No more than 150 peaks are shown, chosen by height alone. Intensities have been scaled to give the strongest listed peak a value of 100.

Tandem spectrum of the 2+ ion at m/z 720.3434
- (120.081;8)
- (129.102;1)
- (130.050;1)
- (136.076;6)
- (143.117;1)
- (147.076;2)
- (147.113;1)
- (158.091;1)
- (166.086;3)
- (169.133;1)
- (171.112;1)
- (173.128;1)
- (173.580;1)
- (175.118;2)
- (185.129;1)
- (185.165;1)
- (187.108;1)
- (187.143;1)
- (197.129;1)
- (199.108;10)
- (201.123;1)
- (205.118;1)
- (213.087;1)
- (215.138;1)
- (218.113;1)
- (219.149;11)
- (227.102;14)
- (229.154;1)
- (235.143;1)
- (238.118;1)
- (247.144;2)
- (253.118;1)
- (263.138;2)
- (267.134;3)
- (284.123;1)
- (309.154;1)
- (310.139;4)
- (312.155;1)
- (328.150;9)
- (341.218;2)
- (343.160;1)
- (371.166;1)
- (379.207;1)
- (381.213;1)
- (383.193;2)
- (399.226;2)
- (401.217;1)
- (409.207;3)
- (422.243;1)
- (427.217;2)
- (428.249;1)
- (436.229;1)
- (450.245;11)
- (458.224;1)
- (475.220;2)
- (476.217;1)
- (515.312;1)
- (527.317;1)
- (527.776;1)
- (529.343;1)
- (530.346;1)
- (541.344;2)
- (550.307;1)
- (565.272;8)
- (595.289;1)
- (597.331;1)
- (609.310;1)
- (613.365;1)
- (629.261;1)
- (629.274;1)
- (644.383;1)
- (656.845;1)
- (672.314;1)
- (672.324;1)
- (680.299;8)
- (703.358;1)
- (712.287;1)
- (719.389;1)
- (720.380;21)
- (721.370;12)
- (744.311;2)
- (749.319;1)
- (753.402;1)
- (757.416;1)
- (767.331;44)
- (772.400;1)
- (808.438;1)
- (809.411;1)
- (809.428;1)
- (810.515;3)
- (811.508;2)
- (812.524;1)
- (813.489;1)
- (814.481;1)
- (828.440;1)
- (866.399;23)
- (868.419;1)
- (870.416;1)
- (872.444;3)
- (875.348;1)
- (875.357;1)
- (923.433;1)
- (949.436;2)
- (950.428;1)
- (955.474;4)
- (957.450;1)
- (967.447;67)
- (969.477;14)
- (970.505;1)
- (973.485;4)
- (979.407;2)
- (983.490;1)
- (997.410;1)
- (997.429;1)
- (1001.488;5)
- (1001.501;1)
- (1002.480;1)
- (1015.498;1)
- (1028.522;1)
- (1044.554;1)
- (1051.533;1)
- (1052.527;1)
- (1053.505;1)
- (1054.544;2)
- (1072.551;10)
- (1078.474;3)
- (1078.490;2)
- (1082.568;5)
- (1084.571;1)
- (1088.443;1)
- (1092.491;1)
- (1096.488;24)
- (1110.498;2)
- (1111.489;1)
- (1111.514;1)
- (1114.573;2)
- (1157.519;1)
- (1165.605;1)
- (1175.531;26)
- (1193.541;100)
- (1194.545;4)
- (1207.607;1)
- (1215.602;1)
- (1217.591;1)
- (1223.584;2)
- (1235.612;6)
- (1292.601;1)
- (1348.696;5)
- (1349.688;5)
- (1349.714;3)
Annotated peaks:
- y1, 175.118
- y3, 379.207
- y4, 450.245
- y5, 565.272
- y6, 680.299
- y7, 767.331
- y8, 866.399
- y9, 967.447
- y10, 1096.488
- y11, 1193.541
- y12, 1292.601
- b2, 247.144
- y1-NH3, 158.091
- y7-H2O, 749.319
- y9-H2O, 949.436
- y9-H2O++, 475.220
- y10-H2O, 1078.474
- y11-H2O, 1175.531
- a2, 219.149
- internal-VP-CO, 169.133
- internal-TV-CO, 173.128
- internal-VS, 187.108
- internal-VP, 197.129
- internal-PE-CO, 199.108
- internal-TV, 201.123
- internal-PE, 227.102
- internal-PET-H2O, 310.139
- internal-PET, 328.150
- internal-VPET, 427.217
- internal-PETVSD, 629.274
- F immonium, 120.081
- y11 iso1, 1194.545
Peptide call: FVPETVSDDAGFR 99%
PTMs: none | Molecular formula: C64H94N16O22 | Matched intensity: 66% | From protein: M18 family aminopeptidase (APY09_01540, A0A0V8RYF4) | Residues: 70-82 | Precursor neutral mass: 1438.672 Da | Cleavage: one end was not made by the enzyme | Residues whose order the peaks leave open: G11-F12

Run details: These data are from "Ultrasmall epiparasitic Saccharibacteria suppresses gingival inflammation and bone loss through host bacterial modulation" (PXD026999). The sample was sourced from Schaalia odontolytica. The study asks how association with the ultrasmall epibiont Saccharibacteria (TM7) changes its host bacterium Schaalia odontolytica XH001 and its ability to induce periodontal inflammation. Cell wall proteomes of XH001 cultures with and without the TM7 epibiont (5 biological replicates each) were compared by nanoLC-MS/MS. The sample: material: cell wall; medium: brain heart infusion (BHI) broth; time: 24 h growth; extract: mutanolysin-released cell wall proteins. The protease used was trypsin. What were the spectra measured on? Orbitrap Fusion.